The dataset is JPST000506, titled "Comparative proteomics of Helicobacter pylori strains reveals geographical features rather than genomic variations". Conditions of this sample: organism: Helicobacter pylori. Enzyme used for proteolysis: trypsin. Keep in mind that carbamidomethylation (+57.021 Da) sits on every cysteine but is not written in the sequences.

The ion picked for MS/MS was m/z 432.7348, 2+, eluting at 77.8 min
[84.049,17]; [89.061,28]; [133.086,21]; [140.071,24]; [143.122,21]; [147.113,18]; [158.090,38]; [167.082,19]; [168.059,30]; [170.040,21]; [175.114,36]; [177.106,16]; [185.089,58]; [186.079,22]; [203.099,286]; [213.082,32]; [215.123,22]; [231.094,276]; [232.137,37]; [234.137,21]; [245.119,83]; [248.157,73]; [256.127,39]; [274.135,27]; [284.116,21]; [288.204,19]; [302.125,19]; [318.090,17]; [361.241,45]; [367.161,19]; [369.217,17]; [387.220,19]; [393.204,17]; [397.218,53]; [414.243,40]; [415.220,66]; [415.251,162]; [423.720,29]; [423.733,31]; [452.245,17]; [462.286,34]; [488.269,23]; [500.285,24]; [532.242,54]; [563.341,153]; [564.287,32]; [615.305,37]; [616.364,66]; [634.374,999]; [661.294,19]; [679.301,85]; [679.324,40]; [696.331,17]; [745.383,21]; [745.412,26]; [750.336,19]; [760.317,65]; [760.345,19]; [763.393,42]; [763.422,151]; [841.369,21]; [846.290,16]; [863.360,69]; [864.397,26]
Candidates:
1. TEATTLTK: 50%
2. TEATTITK: 50%
Explained peaks, assuming the first:
* 147.11 = y1
* 248.16 = y2
* 361.24 = y3
* 462.29 = y4
* 563.34 = y5
* 634.37 = y6
* 763.42 = y7
* 231.09 = b2
* 616.36 = y6-H2O
* 745.41 = y7-H2O
* 213.08 = b2-H2O
* 203.10 = a2
* 274.14 = a3
* 423.73 = precursor-H2O^2
* 387.22 = int ATTL